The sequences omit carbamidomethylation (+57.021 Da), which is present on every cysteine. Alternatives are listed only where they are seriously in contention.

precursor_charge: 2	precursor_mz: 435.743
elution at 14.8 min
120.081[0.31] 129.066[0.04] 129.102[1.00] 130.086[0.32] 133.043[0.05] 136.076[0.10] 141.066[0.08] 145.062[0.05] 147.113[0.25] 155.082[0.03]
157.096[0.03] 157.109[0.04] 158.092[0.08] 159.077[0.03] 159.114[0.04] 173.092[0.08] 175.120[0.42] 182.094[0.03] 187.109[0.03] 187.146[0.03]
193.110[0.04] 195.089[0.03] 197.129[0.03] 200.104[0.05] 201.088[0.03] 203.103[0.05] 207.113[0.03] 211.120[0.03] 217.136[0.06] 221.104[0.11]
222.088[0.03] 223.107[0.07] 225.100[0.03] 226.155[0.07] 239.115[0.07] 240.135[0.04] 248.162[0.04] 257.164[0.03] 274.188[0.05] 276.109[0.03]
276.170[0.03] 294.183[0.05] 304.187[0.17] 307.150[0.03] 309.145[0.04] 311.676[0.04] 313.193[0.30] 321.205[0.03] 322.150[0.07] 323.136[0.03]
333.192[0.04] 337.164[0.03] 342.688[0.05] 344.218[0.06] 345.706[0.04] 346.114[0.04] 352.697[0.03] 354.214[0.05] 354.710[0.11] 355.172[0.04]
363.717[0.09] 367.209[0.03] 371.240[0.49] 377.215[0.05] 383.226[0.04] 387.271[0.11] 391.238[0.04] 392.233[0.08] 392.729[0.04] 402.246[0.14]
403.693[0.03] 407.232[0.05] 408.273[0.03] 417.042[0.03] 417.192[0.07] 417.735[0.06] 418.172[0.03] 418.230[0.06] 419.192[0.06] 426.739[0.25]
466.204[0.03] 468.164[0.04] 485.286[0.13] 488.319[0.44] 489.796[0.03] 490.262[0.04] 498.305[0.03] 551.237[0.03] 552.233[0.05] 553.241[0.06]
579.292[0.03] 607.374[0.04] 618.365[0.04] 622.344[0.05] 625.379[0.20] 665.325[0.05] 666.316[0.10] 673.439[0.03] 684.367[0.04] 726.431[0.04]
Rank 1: SGTHTIVR
Chance of being right: 0.99
Modifications: none
Chemical formula: C36H63N13O12
Monoisotopic mass: 869.4719 Da
Intensity explained: 31%
Observed mass: 869.471 Da
Residues the ladder does not order: none
Fragment annotation: 175.120 (y1); 274.188 (y2); 387.271 (y3); 488.319 (y4); 625.379 (y5); 313.193 (y5 2+); 726.431 (y6); 363.717 (y6 2+); 392.233 (y7 2+); 145.062 (b2); 157.109 (y1-H2O); 158.092 (y1-NH3); 257.164 (y2-NH3); 607.374 (y5-H2O); 304.187 (y5-H2O 2+); 354.710 (y6-H2O 2+); 383.226 (y7-H2O 2+); 466.204 (b5-H2O); 579.292 (b6-H2O); 426.739 (p-H2O 2+)

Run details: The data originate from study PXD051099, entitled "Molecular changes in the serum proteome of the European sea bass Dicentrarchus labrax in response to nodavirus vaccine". Sample from Dicentrarchus labrax. Experimental condition: material: blood serum. The protease here was trypsin. What were the spectra measured on? Orbitrap Exploris 480.